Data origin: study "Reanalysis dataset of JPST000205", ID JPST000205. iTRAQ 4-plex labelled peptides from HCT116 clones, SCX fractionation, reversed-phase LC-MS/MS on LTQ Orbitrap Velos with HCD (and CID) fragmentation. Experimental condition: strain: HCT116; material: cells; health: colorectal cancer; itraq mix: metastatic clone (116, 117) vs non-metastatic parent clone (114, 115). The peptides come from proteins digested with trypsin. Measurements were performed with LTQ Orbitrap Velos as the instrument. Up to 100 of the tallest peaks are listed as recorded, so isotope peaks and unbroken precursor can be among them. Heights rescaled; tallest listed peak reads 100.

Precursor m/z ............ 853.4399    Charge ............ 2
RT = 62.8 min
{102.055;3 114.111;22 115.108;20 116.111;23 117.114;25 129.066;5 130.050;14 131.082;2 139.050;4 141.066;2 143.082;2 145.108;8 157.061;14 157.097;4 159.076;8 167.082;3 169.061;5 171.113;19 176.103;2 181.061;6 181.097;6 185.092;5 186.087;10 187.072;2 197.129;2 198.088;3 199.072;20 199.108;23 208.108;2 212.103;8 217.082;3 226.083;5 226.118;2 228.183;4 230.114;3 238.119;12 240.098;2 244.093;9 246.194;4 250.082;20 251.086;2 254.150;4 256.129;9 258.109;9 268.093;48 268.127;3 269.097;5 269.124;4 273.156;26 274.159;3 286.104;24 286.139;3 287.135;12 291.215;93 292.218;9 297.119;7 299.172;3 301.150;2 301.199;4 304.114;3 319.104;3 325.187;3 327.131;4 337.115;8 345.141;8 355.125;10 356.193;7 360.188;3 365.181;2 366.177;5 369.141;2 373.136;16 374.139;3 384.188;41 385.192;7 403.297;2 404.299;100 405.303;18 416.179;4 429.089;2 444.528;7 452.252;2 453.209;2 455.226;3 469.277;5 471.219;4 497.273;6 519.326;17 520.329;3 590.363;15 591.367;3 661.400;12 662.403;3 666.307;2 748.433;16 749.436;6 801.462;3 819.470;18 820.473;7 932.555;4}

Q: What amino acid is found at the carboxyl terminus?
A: It is lysine (K).

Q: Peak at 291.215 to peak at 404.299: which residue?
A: Observed difference: 113.084. Matching residue: leucine or isoleucine (L/I). Residue mass: 113.084.

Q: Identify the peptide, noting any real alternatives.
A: [Acetyl]-SSSSPTGQIASAADIK[iTRAQ4plex] [secure, 99%]

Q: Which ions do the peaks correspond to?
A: a1 = 102.055, reporter ion = 114.111, reporter ion = 115.108, reporter ion = 116.111, reporter ion = 117.114, b1 = 130.050, int. TG-CO = 131.082, int. TG-H2O = 141.066, int. AA = 143.082, intact tag = 145.108, int. SP-CO = 157.097, int. TG = 159.076, int. SP-H2O = 167.082, int. PT-CO = 171.113, int. PT-H2O = 181.097, int. SP = 185.092, int. GQ = 186.087, int. AD = 187.072, b2-H2O = 199.072, int. PT = 199.108, int. ASA-H2O = 212.103, b2 = 217.082, int. ASA = 230.114, int. PTG-H2O = 238.119, int. PTG = 256.129, int. AAD = 258.109, int. TGQ-H2O = 269.124, b3-H2O = 286.104, int. SPT = 286.139, int. TGQ = 287.135, y1 = 291.215, y1 M+1 = 292.218, int. GQI = 299.172, int. ASAA = 301.150, b3 = 304.114, int. SAAD = 345.141, b4-H2O = 373.136, b4-H2O M+1 = 374.139, int. PTGQ = 384.188, int. PTGQ M+1 = 385.192, y2 = 404.299, y2 M+1 = 405.303, int. PTGQI = 497.273, y3 = 519.326, y3 M+1 = 520.329, y4 = 590.363, y4 M+1 = 591.367, y5 = 661.400, y5 M+1 = 662.403, y6 = 748.433, y6 M+1 = 749.436, y7-H2O = 801.462, y7 = 819.470, y7 M+1 = 820.473, y8 = 932.555

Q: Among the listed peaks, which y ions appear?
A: y1, y2, y3, y4, y5, y6, y7 and y8.

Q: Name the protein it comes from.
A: Homeobox protein SIX4 (SIX4, Q9UIU6), residues 2 to 17.